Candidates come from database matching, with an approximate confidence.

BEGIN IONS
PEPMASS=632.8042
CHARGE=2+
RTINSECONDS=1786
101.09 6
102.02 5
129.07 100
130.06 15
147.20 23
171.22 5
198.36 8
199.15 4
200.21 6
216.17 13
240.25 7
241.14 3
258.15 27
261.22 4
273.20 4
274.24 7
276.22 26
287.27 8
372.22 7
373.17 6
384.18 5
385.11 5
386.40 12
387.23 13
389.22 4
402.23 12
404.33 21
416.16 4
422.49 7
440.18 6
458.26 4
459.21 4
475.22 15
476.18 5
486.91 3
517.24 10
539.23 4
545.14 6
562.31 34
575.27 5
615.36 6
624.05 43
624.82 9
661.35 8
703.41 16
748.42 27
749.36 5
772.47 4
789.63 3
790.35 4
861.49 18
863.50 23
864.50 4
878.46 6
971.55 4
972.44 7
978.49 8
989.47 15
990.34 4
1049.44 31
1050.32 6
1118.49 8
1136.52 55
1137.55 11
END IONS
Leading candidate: KSADDSVSAQEK
Conf.: almost certain
PTMs: none | Molecular formula: C50H85N15O23 | Monoisotopic mass: 1263.5943 Da | Intensity explained: 79% | Bond coverage: 11 of 11 | Observed mass: 1263.594 Da
Matched peaks: 147.20 y(1), 276.22 y(2), 404.33 y(3), 475.22 y(4), 562.31 y(5), 661.35 y(6), 748.42 y(7), 863.50 y(8), 978.49 y(9), 1049.44 y(10), 1136.52 y(11), 216.17 b(2), 287.27 b(3), 402.23 b(4), 517.24 b(5), 703.41 b(7), 790.35 b(8), 861.49 b(9), 989.47 b(10), 1118.49 b(11), 129.07 y(1)-18, 258.15 y(2)-18, 387.23 y(3)-17, 458.26 y(4)-17, 384.18 b(4)-18, 772.47 b(8)-18, 971.55 b(10)-18, 972.44 b(10)-17, 101.09 a(1), 624.05 p-18^2+, 476.18 y(4) M+1, 749.36 y(7) M+1, 864.50 y(8) M+1, 990.34 b(10) M+1, 1050.32 y(10) M+1, 1137.55 y(11) M+1

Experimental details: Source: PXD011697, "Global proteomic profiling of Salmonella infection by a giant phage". Sample details: organism: Salmonella enterica serovar Typhimurium; material: cells; medium: M9CA medium with glucose. Digestion of the proteins employed trypsin. Spectra from Orbitrap Fusion Lumos. Fragment masses are of low resolution, good to about 0.5 m/z.